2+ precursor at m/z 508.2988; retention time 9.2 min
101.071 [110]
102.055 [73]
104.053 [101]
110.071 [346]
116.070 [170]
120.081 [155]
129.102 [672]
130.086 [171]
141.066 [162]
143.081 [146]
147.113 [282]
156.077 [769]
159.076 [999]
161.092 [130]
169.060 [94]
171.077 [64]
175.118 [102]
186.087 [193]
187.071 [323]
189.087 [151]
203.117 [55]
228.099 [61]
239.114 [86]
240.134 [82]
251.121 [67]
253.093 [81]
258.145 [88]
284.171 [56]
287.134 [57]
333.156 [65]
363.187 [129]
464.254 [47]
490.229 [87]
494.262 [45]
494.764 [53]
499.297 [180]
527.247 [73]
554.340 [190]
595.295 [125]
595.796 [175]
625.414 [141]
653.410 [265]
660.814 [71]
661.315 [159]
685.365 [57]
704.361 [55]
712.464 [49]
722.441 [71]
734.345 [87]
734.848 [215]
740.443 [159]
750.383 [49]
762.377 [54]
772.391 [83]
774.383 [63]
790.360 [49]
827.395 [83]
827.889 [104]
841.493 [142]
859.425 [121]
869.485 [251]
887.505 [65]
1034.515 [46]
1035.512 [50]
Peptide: VRNLAVSEK (99%)
PTMs: none
Precursor mass error: +0.8 ppm
Explained intensity: 29%
From protein: Uncharacterized protein (Amuc_0520, B2UNY8)
Location: 66-74
Precursor neutral mass: 1014.583 Da
Peak assignments:
m/z 102.06: imm(E)
m/z 129.10: y(1)-H2O
m/z 130.09: y(1)-NH3
m/z 147.11: y(1)
m/z 258.15: y(2)-H2O
m/z 363.19: y(3)
m/z 499.30: parent-H2O 2+
m/z 554.34: b(5)
m/z 625.41: a(6)
m/z 653.41: b(6)
m/z 740.44: b(7)
m/z 841.49: a(8)
m/z 869.49: b(8)

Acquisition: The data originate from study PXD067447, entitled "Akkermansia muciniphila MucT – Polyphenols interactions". Organism of origin: Akkermansia muciniphila ATCC BAA-835. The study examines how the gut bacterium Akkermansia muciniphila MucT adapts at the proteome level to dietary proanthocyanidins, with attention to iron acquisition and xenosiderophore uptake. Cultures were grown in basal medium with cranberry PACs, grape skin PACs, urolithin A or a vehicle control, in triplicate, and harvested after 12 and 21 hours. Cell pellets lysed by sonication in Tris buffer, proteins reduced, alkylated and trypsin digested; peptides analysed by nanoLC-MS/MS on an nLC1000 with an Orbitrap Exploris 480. Experimental condition: strain: MucT (ATCC BAA-835); material: cells; medium: basal medium; treatment: vehicle control; time: 21 h. For digestion, trypsin was used. Fragmentation: HCD; instrument: Orbitrap Exploris 480.